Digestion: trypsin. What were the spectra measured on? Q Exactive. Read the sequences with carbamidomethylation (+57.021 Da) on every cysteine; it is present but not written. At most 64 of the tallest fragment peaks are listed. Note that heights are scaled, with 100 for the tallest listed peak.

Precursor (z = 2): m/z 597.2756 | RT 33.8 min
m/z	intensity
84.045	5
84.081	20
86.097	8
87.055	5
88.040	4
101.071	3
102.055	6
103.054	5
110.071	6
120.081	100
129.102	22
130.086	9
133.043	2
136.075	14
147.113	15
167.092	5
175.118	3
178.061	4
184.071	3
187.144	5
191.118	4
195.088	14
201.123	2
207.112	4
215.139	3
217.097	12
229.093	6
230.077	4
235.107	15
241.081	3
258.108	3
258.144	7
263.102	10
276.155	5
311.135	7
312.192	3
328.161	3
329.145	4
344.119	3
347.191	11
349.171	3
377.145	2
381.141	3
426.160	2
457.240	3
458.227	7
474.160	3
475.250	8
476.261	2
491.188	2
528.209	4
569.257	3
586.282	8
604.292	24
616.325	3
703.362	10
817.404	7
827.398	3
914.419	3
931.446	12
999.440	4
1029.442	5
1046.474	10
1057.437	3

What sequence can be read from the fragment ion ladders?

A precursor at m/z 597.2756 with charge 2+ means a neutral mass of 1192.537 Da.

Series: y; read from: C-terminus; start: water plus a proton (19.018):
y1 147.113: +128.095 = K
y2 276.155: +129.042 = E
y3 347.191: +71.036 = A
y4 475.250: +128.059 = Q
y5 604.292: +129.042 = E
y6 703.362: +99.070 = V
y7 817.404: +114.042 = N
y8 931.446: +114.042 = N
y9 1046.474: +115.028 = D
Step from the final y ion to the whole peptide (MH+): 147.07 = F

The b series is read from the N-terminus and starts from a proton (1.007):
b2 263.102: +262.095 = possibly D + F, or M + M
b3 377.145: +114.043 = N
b4 491.188: +114.043 = N

The matching peptide is FDNNVEQAEK; 1192.536 Da is its calculated mass.

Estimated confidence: 0.99
Peak annotations: 147.113 is y1 | 276.155 is y2 | 347.191 is y3 | 475.250 is y4 | 604.292 is y5 | 703.362 is y6 | 817.404 is y7 | 931.446 is y8 | 1046.474 is y9 | 263.102 is b2 | 377.145 is b3 | 491.188 is b4 | 129.102 is y1-H2O | 130.086 is y1-NH3 | 258.144 is y2-H2O | 457.240 is y4-H2O | 458.227 is y4-NH3 | 586.282 is y5-H2O | 914.419 is y8-NH3 | 474.160 is b4-NH3 | 235.107 is a2 | 229.093 is int(NN) | 230.077 is int(DN) | 258.108 is int(EQ) | 311.135 is int(EQA-H2O) | 328.161 is int(NNV) | 329.145 is int(EQA) | 344.119 is int(DNN) | 84.045 is imm(E-H2O) | 84.081 is imm(K-NH3) | 87.055 is imm(N) | 88.040 is imm(D) | 101.071 is imm(Q) | 102.055 is imm(E) | 120.081 is imm(F)